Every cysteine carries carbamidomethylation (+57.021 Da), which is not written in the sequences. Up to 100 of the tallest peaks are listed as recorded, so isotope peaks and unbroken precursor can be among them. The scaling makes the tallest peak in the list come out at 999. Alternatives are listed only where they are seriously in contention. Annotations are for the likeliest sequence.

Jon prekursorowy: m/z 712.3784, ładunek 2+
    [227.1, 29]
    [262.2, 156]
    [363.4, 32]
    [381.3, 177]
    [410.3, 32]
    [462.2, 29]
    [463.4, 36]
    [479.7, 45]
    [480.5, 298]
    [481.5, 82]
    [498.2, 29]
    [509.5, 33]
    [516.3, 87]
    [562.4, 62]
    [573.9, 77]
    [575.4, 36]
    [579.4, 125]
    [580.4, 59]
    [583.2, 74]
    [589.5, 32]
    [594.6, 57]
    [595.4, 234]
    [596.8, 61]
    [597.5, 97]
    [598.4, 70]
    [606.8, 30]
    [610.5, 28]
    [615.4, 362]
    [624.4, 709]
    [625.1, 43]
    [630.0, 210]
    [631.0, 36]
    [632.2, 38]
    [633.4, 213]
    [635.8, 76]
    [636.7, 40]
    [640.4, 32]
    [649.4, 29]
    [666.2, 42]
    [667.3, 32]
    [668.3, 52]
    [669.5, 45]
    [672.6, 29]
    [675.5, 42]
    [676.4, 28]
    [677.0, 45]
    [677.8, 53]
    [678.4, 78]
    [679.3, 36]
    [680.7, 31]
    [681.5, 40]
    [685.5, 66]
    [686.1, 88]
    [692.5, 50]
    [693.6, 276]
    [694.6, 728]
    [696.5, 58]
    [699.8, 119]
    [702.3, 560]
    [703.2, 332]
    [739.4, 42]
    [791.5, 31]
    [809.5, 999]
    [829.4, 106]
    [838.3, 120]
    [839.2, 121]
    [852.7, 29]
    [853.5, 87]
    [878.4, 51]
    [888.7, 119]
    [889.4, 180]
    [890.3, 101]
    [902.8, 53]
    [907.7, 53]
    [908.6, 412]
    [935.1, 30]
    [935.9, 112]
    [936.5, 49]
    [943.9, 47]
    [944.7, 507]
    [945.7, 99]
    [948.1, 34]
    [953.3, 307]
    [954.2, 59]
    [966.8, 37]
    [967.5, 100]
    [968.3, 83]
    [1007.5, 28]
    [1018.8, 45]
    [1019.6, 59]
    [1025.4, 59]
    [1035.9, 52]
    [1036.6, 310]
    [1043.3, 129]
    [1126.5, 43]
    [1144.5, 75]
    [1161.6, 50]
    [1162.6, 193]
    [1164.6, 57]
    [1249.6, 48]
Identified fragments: 809.5 [y7]; 624.4 [y11-H2O++]; 908.6 [y8]; 615.4 [b6]; 1036.6 [y9]; 480.5 [y4]; 595.4 [y5]; 633.4 [y11++]; 381.3 [y3]; 829.4 [b8]; 516.3 [b5]; 481.5 [y4 13C]; 1019.6 [y9-NH3]; 696.5 [b7-H2O]; 1164.6 [y10]; 692.5 [y6-H2O]; 463.4 [y4-NH3]; 363.4 [y3-H2O]; 791.5 [y7-H2O]
Putative IDs:
- ASTQQVVDDVLSR[Label:13C(6)] (near certain, 99%)
Formula: C52[13C]6H100N18O23
Calculated monoisotopic mass: 1422.7410 Da
Share of listed intensity explained: 36%
Backbone bonds with an ion: 8 of 12
Organism: Saccharomyces cerevisiae
Stretches of unproven order: A1-S2, V7-D8, L11-R13

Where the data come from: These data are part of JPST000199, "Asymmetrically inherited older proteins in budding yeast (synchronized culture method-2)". The sample originates from Saccharomyces cerevisiae. The peptides result from digestion with trypsin. The mass spectrometer was LTQ Orbitrap. Fragments were measured at unit resolution, so match them within 0.5 m/z.